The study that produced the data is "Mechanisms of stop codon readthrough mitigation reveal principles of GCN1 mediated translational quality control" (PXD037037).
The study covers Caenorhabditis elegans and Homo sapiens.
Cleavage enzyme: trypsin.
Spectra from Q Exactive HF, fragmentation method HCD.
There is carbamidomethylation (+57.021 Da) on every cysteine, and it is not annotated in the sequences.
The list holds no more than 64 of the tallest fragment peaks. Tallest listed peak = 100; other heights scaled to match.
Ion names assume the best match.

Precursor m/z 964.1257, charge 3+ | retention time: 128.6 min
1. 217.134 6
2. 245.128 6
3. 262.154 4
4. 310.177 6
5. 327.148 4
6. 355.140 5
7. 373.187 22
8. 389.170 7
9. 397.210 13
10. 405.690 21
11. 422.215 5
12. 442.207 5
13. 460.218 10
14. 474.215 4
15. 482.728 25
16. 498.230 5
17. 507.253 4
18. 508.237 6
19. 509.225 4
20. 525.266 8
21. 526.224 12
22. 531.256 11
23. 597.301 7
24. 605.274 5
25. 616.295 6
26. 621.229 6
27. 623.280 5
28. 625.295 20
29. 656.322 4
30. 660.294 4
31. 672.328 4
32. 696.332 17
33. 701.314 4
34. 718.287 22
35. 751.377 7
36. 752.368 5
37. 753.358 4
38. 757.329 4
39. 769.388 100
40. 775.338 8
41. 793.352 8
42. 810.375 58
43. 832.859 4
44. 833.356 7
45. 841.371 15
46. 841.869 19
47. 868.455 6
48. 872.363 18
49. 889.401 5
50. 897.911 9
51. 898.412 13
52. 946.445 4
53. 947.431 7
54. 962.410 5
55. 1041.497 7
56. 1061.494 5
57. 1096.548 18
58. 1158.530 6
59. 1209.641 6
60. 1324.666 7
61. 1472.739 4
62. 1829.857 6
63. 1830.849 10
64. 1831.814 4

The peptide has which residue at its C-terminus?
K, lysine.

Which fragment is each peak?
  310.177 y2
  397.210 y3
  525.266 y4
  672.328 y5
  769.388 y6
  868.455 y7
  1096.548 y9
  1209.641 y10
  1324.666 y11
  1829.857 y15
  389.170 b4
  526.224 b5
  625.295 b6
  696.332 b7
  810.375 b8
  405.690 b8^2
  482.728 b10^2
  1061.494 b11
  531.256 b11^2
  841.371 b16^2
  897.911 b17^2
  507.253 y4-18
  508.237 y4-17
  751.377 y6-18
  752.368 y6-17
  793.352 b8-17
  946.445 b10-18
  947.431 b10-17
  474.215 b10-17^2
  701.314 b14-18^2
  775.338 b15-17^2
  832.859 b16-17^2
  498.230 a5
  597.301 a6
  217.134 int PF-28
  245.128 int PF
  373.187 int PFQ
  422.215 int HVAN
  460.218 int PFQS
  621.229 int PCTFD
  623.280 int PFQSY
  718.287 int PPCTFD
  833.356 b16-17^2 iso1
  841.869 b16^2 iso1
  898.412 b17^2 iso1
  1830.849 y15 iso1

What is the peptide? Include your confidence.
1. GHGHHVANPGPPCTFDLMPVPFQSYK (confidence 98%)